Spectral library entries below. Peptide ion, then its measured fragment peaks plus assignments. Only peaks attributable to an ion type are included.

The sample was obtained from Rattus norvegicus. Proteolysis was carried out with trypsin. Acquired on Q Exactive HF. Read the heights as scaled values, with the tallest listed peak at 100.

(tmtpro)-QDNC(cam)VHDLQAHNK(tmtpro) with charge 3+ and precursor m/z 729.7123
110.071 [30] (imm. H)
181.108 [3] (int. AH-CO)
209.103 [3] (int. AH)
252.109 [2] (int. HN)
253.093 [9] (int. HD)
305.214 [12] (tag ion)
433.273 [7] (b1)
451.320 [18] (y1)
494.236 [2] (int. HDLQ)
548.301 [17] (b2)
548.335 [2] (y2-NH3)
565.362 [33] (y2)
662.342 [9] (b3)
702.422 [51] (y3)
773.459 [35] (y4)
794.378 [6] (a4)
822.373 [27] (b4)
884.493 [10] (y5-NH3)
893.448 [11] (a5)
901.517 [11] (y5)
921.442 [38] (b5)
1014.601 [18] (y6)
1030.505 [8] (a6)
1058.500 [24] (b6)
1112.592 [2] (y7-NH3)
1129.629 [15] (y7)
1156.500 [4] (b7-NH3)
1173.527 [99] (b7)
1258.615 [8] (a8)
1266.689 [17] (y8)
1286.612 [27] (b8)
1386.680 [4] (a9)
1414.669 [36] (b9)
1468.685 [2] (b10-NH3)
1485.707 [25] (b10)
1525.790 [2] (y10)
1594.769 [6] (a11)
1622.772 [4] (b11)
1639.826 [6] (y11)
2187.118 [100] (p)
Certainty: 99%

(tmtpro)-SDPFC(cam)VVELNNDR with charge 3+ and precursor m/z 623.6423
120.081 [100] (imm. F)
158.092 [3] (y1-NH3)
175.119 [31] (y1)
201.123 [4] (int. VE-CO)
229.118 [5] (int. VE)
232.111 [8] (int. C(cam)V-CO)
260.106 [4] (int. C(cam)V)
305.215 [10] (tag ion)
387.162 [3] (y3-NH3)
392.246 [9] (b1)
404.189 [4] (y3)
501.206 [5] (y4-NH3)
507.273 [62] (b2)
518.232 [15] (y4)
604.326 [40] (b3)
631.316 [31] (y5)
723.401 [12] (a4)
742.349 [5] (y6-H2O)
743.336 [3] (y6-NH3)
751.393 [48] (b4)
760.359 [48] (y6)
842.398 [4] (y7-NH3)
859.427 [56] (y7)
883.430 [6] (a5)
911.425 [22] (b5)
958.495 [24] (y8)
982.497 [3] (a6)
1010.493 [6] (b6)
1118.526 [15] (y9)
Certainty: 99%